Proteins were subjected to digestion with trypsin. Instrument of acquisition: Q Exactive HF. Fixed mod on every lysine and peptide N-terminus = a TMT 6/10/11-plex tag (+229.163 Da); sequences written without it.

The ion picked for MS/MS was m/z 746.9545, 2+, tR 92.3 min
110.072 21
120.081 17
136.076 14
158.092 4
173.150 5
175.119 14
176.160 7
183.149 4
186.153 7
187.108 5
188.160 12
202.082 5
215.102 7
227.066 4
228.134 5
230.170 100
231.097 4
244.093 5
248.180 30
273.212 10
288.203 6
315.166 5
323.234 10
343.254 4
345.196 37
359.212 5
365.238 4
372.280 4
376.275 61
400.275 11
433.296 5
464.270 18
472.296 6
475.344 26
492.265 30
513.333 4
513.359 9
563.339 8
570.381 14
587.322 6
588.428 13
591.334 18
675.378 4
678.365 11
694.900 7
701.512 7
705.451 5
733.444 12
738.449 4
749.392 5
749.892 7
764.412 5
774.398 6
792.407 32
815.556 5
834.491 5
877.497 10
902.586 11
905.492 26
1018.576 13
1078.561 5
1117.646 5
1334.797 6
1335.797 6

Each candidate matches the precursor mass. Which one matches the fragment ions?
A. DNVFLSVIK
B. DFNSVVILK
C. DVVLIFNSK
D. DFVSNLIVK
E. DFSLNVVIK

Result: D, DFVSNLIVK.

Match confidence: 99%
Identified fragments: 376.28 -> y1, 475.34 -> y2, 588.43 -> y3, 701.51 -> y4, 815.56 -> y5, 902.59 -> y6, 345.20 -> b1, 492.27 -> b2, 591.33 -> b3, 678.37 -> b4, 792.41 -> b5, 905.49 -> b6, 1018.58 -> b7, 1117.65 -> b8, 774.40 -> b5-H2O, 464.27 -> a2, 563.34 -> a3, 764.41 -> a5, 877.50 -> a6, 738.45 -> precursor-NH3++, 187.11 -> VS internal, 202.08 -> SN internal, 228.13 -> NL internal, 315.17 -> SNL internal, 120.08 -> immonium F, 230.17 -> whole tag